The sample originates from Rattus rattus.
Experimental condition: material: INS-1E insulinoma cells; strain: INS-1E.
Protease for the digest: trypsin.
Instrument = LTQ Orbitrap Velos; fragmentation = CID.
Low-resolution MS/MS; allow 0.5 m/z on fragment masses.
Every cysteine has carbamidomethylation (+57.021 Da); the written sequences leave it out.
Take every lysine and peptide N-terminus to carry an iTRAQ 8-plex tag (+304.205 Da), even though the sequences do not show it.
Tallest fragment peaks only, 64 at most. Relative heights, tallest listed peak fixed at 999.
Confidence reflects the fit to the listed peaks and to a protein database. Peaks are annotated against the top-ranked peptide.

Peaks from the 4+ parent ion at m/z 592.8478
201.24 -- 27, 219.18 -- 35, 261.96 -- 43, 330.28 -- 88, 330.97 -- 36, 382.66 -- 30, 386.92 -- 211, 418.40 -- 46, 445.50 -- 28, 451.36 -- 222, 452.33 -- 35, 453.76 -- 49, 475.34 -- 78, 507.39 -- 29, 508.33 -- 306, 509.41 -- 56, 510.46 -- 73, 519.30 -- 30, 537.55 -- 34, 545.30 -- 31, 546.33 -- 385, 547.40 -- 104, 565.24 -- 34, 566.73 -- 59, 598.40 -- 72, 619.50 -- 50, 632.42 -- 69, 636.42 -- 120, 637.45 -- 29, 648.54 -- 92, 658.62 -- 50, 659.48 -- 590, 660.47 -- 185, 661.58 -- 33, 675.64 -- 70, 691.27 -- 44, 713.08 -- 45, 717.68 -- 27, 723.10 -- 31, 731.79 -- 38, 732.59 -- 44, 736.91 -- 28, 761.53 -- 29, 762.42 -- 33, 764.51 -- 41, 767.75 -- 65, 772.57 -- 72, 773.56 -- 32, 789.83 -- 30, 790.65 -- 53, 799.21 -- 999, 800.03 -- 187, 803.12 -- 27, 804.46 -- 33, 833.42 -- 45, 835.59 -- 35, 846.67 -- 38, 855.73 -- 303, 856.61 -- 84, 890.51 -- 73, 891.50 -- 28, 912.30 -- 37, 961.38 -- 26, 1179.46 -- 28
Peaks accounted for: y1 (451.36), y2 (508.33), y3 (636.42), y4 (764.51), y5 (835.59), y6++ (453.76), y9++ (648.54), y10++ (713.08), y12++ (799.21), y13++ (855.73), b2 (475.34), b3 (546.33), b4 (659.48), b4++ (330.28), b5 (772.57), b5++ (386.92), b13++ (803.12), y1 M+1 (452.33), y2 M+1 (509.41), b3 M+1 (547.40), y3 M+1 (637.45), b4 M+1 (660.47), b5 M+1 (773.56)
ID: GLALLN[Deamidated]GEYLLAAQQGK (confidence 95%)
Mods: deamidation on N6
Molecular formula: C93[13C]14H178N26[15N]2O31
Calculated mass: 2367.3623 Da
Matched intensity: 69%
Protein: WD repeat-containing protein 18 (Wdr18, Q499N3)
Protein positions: 43-59
Measured neutral mass: 2367.362 Da